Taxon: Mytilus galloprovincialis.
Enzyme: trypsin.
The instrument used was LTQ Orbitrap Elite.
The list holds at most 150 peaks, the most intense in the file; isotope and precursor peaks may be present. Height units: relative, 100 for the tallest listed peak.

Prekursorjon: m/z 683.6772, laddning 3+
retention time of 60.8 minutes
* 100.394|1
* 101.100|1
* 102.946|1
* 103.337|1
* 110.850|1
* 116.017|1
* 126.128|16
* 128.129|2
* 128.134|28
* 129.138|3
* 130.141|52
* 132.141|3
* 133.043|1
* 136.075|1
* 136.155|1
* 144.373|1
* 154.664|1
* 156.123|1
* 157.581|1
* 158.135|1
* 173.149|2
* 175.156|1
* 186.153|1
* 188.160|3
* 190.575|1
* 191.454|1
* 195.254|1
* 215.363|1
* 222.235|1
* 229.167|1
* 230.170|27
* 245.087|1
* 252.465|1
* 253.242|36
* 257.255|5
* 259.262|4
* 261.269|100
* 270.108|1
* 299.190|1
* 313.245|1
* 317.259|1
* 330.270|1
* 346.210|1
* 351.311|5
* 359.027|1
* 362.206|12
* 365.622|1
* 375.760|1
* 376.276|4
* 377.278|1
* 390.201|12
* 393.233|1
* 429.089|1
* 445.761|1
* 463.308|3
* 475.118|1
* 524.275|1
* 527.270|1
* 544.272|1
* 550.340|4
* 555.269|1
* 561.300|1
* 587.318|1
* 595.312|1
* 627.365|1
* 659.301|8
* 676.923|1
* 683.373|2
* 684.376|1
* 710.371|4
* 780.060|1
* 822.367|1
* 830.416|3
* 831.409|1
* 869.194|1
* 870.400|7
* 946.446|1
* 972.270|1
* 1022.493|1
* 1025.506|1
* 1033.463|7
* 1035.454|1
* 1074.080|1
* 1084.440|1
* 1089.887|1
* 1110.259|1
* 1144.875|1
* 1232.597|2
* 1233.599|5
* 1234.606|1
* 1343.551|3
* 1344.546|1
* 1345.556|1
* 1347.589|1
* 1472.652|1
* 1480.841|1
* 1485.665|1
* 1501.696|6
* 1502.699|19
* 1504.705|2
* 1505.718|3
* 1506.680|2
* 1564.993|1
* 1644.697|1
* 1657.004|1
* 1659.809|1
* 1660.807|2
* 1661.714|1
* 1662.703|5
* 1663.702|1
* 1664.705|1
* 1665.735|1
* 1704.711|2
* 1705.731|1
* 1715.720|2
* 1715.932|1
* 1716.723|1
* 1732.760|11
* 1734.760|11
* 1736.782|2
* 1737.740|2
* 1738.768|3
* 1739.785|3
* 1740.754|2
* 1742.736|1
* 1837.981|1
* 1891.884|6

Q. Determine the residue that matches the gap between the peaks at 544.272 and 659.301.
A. For a gap of 115.029, the match is aspartate (D), with residue mass 115.027.

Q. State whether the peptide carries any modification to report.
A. Yes. The peptide carries the following: a TMT 6/10/11-plex tag on the N-terminus, carbamidomethylation on C1, a TMT 6/10/11-plex tag on K5, carbamidomethylation on C7, carbamidomethylation on C8 and a TMT 6/10/11-plex tag on K11.

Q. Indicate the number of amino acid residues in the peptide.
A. The peptide is 11 residues long.

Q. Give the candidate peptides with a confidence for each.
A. {"(+229.16)-C(+57.02)PGDK(+229.16)YC(+57.02)C(+57.02)SSK(+229.16)": "99%"}

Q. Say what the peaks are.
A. 376.276 y1, 463.308 y2, 550.340 y3, 710.371 y4, 870.400 y5, 1033.463 y6, 830.416 y10^2, 390.201 b1, 544.272 b3, 659.301 b4, 362.206 a1, 133.043 imm C(cam), 136.075 imm Y, 230.170 intact tag, 126.128 tag reporter, 128.129 tag reporter, 128.134 tag reporter, 129.138 tag reporter, 130.141 tag reporter, 377.278 y1 iso1

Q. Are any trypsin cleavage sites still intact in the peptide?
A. After K5; 1 in total.

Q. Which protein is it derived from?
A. Uncharacterized protein (MGAL_10B077385, A0A8B6BXB2), residues 60 to 70.

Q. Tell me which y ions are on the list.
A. y1, y2, y3, y4, y5, y6 and y10.